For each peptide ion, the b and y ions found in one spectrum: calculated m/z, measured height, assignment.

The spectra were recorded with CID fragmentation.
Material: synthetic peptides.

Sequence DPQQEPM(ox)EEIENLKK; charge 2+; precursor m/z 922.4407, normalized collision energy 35
469.204	2	b4
502.335	3	y4
575.295	2	y9(2+)
598.247	5	b5
631.377	4	y5
744.461	4	y6
752.372	2	y12(2+)
816.401	4	y13(2+)
842.335	2	b7
864.927	100	y14(2+)
873.504	3	y7
971.378	2	b8
1100.420	2	b9
1213.504	3	b10
1246.635	17	y10
1375.677	2	y11
1569.674	1	b13

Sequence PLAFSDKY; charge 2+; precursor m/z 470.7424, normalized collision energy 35
182.081	53	y1
211.144	5	b2
310.176	24	y2
365.674	1	y6(2+)
380.205	8	b7(2+)
422.216	5	y7(2+)
425.203	2	y3
429.250	3	b4
512.235	4	y4
631.309	26	b6
730.341	1	y6
759.404	100	b7

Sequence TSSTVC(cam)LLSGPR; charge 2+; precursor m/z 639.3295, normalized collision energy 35
189.087	2	b2
272.172	8	y2
276.119	2	b3
329.193	71	y3
377.167	3	b4
401.716	2	y7(2+)
416.225	61	y4
451.250	3	y8(2+)
476.235	14	b5
501.774	3	y9(2+)
529.309	25	y5
545.290	26	y10(2+)
588.806	4	y11(2+)
642.393	4	y6
749.350	5	b7
802.424	100	y7
862.434	15	b8
901.492	23	y8
949.466	30	b9
1002.540	12	y9
1006.487	3	b10
1089.572	13	y10
1103.540	2	b11

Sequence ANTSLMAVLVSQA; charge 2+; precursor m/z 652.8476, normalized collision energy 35
305.146	9	y3
404.214	4	y4
487.251	3	b5
517.298	100	y5
616.366	8	y6
618.292	7	b6
687.404	8	y7
689.329	4	b7
788.397	37	b8
818.444	5	y8
901.481	5	b9
1000.550	18	b10

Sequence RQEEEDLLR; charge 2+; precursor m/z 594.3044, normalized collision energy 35
175.119	7	y1
285.167	2	b2
288.203	2	y2
401.287	78	y3
414.210	9	b3
507.249	3	b8(2+)
516.314	12	y4
543.252	10	b4
645.357	9	y5
672.295	11	b5
774.399	13	y6
787.322	100	b6
900.406	18	b7
903.442	6	y7
1013.490	27	b8
1031.500	10	y8

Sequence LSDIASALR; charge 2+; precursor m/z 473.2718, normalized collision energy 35
175.119	4	y1
201.123	20	b2
288.203	8	y2
316.150	25	b3
359.240	12	y3
373.214	2	y7(2+)
416.730	6	y8(2+)
429.234	34	b4
446.272	49	y4
500.271	22	b5
517.309	100	y5
587.304	6	b6
630.393	19	y6
658.341	3	b7
745.420	54	y7
771.425	4	b8
832.452	10	y8